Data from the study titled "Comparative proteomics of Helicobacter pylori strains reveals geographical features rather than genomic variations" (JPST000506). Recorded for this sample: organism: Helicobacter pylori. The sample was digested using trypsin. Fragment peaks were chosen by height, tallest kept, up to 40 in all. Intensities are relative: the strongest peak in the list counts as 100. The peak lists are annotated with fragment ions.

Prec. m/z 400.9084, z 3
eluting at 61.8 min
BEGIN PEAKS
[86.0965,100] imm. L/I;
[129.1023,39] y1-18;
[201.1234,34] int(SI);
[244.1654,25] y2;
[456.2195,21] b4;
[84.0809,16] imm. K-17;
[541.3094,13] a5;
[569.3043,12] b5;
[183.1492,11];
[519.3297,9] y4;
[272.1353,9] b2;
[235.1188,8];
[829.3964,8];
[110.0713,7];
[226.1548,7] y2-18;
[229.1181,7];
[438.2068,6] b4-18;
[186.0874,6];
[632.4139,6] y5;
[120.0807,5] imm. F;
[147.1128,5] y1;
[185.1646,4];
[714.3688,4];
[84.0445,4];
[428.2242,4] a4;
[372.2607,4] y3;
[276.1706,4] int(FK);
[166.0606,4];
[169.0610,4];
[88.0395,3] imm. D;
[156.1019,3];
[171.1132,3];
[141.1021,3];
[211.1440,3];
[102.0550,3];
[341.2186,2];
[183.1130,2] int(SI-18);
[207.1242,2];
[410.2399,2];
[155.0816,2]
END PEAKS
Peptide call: RDPSIIFKPK, probability 99%
Theoretical neutral mass: 1199.7026 Da
Intensity explained: 78%
Cleavages seen: 7 of 9
Order taken from the database: R1-D2, P3-S4